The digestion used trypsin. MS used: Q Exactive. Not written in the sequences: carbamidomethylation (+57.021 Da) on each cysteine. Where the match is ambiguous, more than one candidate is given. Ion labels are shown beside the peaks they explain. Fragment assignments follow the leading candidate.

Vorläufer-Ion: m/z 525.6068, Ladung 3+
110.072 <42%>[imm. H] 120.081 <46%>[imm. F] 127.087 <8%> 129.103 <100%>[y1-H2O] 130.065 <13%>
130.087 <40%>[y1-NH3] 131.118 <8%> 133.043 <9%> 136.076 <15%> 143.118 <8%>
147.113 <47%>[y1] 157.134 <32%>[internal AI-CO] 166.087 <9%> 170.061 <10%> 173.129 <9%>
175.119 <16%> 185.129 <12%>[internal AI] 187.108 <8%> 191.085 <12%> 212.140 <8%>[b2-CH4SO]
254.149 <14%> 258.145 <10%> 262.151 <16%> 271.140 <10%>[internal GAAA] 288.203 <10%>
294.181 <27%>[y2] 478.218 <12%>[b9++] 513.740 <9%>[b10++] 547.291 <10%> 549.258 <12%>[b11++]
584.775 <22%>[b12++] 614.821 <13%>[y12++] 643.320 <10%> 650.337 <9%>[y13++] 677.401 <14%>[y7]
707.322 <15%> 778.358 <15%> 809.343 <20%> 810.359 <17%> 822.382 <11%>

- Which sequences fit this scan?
  1) KM(ox)APSETHGAAAIFK | 99%

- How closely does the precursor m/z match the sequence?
  Calculated m/z: 525.6047; error: +4.0 ppm.

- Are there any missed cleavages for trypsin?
  The chain stayed uncut after K1, which makes 1.

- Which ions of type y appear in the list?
  y1, y2, y7, y12 and y13.